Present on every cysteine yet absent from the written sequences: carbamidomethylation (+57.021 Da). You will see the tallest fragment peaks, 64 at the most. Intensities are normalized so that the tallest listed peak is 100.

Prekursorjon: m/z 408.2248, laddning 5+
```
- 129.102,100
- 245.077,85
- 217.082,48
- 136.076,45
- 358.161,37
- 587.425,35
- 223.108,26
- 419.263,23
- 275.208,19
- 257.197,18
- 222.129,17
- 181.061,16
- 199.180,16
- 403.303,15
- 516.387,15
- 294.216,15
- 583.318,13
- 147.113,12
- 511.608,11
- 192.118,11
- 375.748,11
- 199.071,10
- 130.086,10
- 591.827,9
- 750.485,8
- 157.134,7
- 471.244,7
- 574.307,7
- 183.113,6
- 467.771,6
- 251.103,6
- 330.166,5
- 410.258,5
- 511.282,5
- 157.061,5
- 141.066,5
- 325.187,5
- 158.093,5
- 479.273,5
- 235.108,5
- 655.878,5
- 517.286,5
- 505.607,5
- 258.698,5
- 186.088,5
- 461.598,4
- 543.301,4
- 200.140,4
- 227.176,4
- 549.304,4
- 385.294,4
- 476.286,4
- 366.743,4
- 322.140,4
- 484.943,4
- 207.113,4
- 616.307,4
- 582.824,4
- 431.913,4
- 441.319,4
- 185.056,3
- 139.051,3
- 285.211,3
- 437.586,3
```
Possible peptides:
* DELINAAKGSSNSYAIKKK - 0.99
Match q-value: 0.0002; Precursor neutral mass: 2036.088 Da
Ion assignments: 129.102 y1-H2O; 130.086 y1-NH3; 136.076 Imm-Y; 147.113 y1; 158.093 NA-CO internal; 186.088 NA internal; 199.180 LI-CO internal; 200.140 AK internal; 207.113 YA-CO internal; 217.082 a2; 223.108 SY-CO internal; 227.176 LI internal; 235.108 YA internal; 245.077 b2; 251.103 SY internal; 257.197 y2-H2O; 258.698 y4++; 275.208 y2; 294.216 y5++; 322.140 SYA internal; 330.166 a3; 358.161 b3; 375.748 y6++; 385.294 y3-H2O; 403.303 y3; 410.258 y7-H2O++; 419.263 y7++; 437.586 y12+++; 441.319 AIKK internal; 467.771 y8-NH3++; 471.244 b4; 476.286 y8++; 484.943 y14+++; 516.387 y4; 582.824 y11-H2O++; 583.318 y11-NH3++; 587.425 y5; 591.827 y11++; 655.878 y12++; 750.485 y6

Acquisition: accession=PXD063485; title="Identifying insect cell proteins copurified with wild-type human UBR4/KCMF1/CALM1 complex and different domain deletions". In terms of species, the sample is from Trichoplusia ni. The sample: strain: High Five cells; material: purified recombinant human UBR4/KCMF1/CALM1 complex with copurified insect proteins; extract: HisTrap affinity and size-exclusion purification. The peptides result from digestion with Asp-N. Fragmentation by HCD; spectra measured on Orbitrap Exploris 480.